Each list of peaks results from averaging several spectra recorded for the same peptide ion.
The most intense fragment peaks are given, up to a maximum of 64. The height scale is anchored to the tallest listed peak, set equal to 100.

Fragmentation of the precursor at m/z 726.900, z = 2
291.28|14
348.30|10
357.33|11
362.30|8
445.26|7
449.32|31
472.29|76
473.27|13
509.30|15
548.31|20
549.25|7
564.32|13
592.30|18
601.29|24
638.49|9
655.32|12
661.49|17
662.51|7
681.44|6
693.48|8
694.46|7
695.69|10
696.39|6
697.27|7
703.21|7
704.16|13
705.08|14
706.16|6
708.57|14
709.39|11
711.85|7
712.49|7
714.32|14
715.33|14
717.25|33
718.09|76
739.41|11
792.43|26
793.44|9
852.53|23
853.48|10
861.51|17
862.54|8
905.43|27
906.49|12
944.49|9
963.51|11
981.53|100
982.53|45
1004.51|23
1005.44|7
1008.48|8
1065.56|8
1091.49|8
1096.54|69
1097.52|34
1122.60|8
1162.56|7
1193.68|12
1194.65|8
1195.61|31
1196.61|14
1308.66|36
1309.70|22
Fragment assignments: y1 = 291.28, y2 = 348.30, b4 = 445.26, y3 = 449.32, y4 = 548.31, y4 M+1 = 549.25, a5 = 564.32, b5 = 592.30, y5 = 661.49, y5 M+1 = 662.51, b6-H2O = 703.21, p-H2O(2+) = 718.09, b7 = 792.43, b7 M+1 = 793.44, y7 = 861.51, y7 M+1 = 862.54, b8 = 905.43, b8 M+1 = 906.49, b9 = 1004.51, b9 M+1 = 1005.44, y8 = 1008.48, y9 = 1065.56, y10 = 1122.60, b11 = 1162.56, y11 = 1193.68, y11 M+1 = 1194.65
Sequence: (+144.10)-DAGGFEALVTGK(+144.10) (prob. 0.99)
Mods: an iTRAQ 4-plex tag on the N-terminus and an iTRAQ 4-plex tag on K12 | Formula: C59[13C]6H105N15[15N]2O20 | Explained intensity: 35% | Bonds covered: 10 of 11 | Order taken from the database: E6-A7

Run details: Biological source: Arabidopsis thaliana. Method used for fragmentation: CID. Fragment masses are of low resolution, good to about 0.5 m/z.